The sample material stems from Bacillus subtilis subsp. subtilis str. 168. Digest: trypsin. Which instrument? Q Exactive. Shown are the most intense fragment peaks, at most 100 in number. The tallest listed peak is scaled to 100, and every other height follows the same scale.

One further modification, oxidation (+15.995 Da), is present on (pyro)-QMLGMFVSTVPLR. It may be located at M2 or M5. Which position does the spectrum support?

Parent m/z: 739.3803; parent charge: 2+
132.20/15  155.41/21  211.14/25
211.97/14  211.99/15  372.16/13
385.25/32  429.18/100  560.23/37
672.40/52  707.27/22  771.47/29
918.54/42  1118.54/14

The ions b3 at 372.16 and b4 at 429.18 fit M2 and not M5. The residue carrying it is M2: (pyro)-QM(ox)LGMFVSTVPLR.

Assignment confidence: 90%
Not ruled out: (pyro)-QMLGM(ox)FVSTVPLR (5%)
Assigned peaks for the first candidate:
y3 +PLR	385.25
y6 +STV	672.40
y7 +V	771.47
y8 +F	918.54
b3 +(pyro)-QM(ox)L	372.16
b4 +G	429.18
b5 +M	560.23
internal PL	211.14